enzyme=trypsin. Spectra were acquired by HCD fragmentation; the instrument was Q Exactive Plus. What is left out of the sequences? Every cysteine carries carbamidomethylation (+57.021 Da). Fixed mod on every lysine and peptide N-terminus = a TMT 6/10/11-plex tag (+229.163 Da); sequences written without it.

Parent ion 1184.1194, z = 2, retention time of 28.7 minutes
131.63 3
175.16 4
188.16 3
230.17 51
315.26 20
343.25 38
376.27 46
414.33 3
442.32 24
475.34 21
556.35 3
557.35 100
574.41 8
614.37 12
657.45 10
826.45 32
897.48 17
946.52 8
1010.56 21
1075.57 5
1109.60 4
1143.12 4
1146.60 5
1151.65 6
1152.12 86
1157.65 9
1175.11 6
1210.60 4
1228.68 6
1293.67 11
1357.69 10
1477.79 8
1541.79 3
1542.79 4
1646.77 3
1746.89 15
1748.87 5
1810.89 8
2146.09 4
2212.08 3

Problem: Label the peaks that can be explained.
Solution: y1 +K (376.27); y2 +V (475.34); y3 +V (574.41); y8 (1210.60); y11 +AIF (1541.79); y14 +GPD (1810.89); b1 +I (343.25); b2 +V (442.32); b3 +D (557.35); b4 +G (614.37); b6 +PD (826.45); b7 +A (897.48); b8 +I (1010.56); b9 +F (1157.65); b10 +A (1228.68); b13 +ECE (1646.77); y4-CH4SO (657.45); y6-CH4SO (946.52); y7-CH4SO (1075.57); y8-CH4SO (1146.60); y9-CH4SO (1293.67); y11-CH4SO (1477.79); y14-CH4SO (1746.89); a1 (315.26); a2 (414.33); prec-CH4SO^2+ (1152.12); prec-H2O^2+ (1175.11); cleaved tag (230.17); y11 iso1 (1542.79)

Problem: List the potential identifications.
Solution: IVDGPDAIFAECEM[Oxidation]VVK, confident

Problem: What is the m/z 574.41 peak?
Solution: Peak at m/z 574.41, assigned y3: the last 3 residues (VVK), charge 1+.

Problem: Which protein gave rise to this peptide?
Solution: Alanine dehydrogenase (ald, A0A3T1CFG3), residues 57 to 73.

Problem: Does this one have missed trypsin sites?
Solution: No.